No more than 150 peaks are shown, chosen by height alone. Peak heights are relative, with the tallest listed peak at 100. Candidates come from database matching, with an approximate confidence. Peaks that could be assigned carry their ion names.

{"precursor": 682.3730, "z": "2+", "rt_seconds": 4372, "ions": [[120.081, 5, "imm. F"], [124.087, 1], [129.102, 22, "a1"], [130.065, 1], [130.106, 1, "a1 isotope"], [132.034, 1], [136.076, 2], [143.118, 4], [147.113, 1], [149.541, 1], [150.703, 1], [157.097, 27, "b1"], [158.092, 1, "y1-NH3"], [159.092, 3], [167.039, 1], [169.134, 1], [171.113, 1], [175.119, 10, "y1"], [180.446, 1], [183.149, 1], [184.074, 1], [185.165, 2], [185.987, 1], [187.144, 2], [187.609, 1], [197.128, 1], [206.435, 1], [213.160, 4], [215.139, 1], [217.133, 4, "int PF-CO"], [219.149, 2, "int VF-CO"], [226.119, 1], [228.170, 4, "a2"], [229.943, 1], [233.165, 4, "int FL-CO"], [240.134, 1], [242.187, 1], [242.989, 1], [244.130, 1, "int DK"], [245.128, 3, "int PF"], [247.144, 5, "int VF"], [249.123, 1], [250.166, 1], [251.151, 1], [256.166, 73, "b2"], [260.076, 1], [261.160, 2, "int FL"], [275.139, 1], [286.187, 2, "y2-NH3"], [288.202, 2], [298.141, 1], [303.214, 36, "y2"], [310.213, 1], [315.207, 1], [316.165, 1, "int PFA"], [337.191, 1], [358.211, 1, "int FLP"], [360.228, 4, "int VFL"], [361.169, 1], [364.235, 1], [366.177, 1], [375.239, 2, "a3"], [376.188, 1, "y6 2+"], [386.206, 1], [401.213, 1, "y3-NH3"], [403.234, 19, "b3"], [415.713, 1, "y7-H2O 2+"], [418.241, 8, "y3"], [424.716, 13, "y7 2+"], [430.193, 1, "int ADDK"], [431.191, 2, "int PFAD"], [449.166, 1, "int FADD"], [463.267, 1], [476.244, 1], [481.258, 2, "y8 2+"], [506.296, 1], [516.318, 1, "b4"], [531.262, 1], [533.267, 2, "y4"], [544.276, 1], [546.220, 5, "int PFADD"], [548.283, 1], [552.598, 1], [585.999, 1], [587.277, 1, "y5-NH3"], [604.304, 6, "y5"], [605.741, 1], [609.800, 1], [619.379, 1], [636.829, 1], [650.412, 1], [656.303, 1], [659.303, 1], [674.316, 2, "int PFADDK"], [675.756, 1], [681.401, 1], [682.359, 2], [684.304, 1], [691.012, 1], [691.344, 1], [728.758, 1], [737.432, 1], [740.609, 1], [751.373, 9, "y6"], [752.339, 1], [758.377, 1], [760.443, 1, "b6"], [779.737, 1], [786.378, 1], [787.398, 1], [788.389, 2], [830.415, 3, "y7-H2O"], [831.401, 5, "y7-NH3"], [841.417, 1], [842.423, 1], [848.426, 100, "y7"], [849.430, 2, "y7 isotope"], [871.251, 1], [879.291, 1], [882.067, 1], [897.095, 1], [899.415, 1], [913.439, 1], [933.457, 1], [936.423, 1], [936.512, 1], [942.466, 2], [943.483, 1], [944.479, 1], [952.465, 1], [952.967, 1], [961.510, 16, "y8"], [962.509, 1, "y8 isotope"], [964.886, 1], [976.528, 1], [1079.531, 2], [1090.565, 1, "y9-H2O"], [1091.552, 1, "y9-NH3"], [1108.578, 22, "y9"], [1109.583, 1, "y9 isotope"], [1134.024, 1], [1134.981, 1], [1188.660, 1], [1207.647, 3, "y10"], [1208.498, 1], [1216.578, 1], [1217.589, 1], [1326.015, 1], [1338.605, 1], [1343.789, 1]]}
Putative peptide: (carb)-LVFLPFADDKR
ID confidence: 99%
Error: +1.4 ppm; Share of listed intensity explained: 85%; Source protein: X-ray repair cross-complementing protein 6 (XRCC6, P12956); Precursor neutral mass: 1362.731 Da; Stretches of unproven order: none

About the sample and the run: Sample organism: Homo sapiens. Conditions of this sample: clinical group: histologically normal; time: adult; material: natural killer cells; extract: basic reversed-phase peptide fractionation; method: basic reversed-phase fractionation, LTQ Orbitrap Elite; fraction: 08. The spectra were recorded with HCD fragmentation.